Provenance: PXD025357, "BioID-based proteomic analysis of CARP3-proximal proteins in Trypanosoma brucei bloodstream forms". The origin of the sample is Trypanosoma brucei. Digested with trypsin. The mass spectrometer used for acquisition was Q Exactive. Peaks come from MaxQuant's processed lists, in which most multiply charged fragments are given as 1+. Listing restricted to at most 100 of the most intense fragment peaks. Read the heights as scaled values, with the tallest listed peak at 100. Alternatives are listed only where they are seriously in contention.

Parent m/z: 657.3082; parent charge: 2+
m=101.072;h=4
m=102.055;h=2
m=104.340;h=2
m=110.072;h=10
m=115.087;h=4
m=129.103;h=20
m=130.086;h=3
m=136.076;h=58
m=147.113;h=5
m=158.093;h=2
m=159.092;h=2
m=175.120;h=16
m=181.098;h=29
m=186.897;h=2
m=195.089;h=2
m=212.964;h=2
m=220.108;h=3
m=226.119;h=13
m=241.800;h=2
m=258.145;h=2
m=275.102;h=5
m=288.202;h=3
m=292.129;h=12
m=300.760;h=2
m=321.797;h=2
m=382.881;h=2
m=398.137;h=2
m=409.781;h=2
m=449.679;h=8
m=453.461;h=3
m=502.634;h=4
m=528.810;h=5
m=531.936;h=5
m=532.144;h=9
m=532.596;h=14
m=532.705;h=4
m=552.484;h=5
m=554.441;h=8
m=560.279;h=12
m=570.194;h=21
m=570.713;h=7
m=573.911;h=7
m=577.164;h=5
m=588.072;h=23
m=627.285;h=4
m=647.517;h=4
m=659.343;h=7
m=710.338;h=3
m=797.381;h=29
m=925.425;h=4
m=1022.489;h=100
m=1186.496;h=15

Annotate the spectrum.
175.120 → y1 +R
710.338 → y6
797.381 → y7 +S
925.425 → y8 +Q
1022.489 → y9 +P
292.129 → b2 +YQ
158.093 → y1-NH3
275.102 → b2-NH3
226.119 → int. QP
101.072 → imm. Q
102.055 → imm. E
136.076 → imm. Y

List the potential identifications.
YQPQSYAATER (prob. 99%)